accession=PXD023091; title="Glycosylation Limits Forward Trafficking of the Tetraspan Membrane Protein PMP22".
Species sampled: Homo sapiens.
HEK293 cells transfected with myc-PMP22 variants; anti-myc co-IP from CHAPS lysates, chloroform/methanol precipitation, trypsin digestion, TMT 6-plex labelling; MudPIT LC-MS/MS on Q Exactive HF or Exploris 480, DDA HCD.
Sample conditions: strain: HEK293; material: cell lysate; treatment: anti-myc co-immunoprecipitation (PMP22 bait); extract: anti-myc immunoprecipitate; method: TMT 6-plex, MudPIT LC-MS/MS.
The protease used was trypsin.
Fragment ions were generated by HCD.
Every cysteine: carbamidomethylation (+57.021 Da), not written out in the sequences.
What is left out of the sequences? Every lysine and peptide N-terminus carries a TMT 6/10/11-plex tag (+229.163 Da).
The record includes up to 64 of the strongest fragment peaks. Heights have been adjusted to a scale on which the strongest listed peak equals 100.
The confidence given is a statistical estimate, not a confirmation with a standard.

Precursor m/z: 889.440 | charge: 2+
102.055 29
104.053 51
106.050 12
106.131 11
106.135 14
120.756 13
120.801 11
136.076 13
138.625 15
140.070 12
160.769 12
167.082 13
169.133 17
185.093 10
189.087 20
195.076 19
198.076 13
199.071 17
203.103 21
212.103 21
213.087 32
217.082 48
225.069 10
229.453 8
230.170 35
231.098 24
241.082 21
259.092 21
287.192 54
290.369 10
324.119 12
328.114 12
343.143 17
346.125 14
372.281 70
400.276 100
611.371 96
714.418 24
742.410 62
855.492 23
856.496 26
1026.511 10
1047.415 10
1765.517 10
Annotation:
mz,ion
106.050,y1
287.192,b1
400.276,b2
611.371,b4
742.410,b5
855.492,b6
217.082,y2-H2O
372.281,a2
714.418,a5
203.103,int ET-CO
212.103,int PN
213.087,int ET-H2O
231.098,int ET
241.082,int EE-H2O
259.092,int EE
328.114,int SEE-H2O
343.143,int PNM
346.125,int SEE
102.055,immonium E
104.053,immonium M
230.170,whole tag
Peptide: GIPNMLLSEEETES [fairly high, 90%]
Matched intensity: 72%; Backbone bonds with an ion: 6 of 13; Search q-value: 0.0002; Species: Homo sapiens; Neutral mass: 1776.865 Da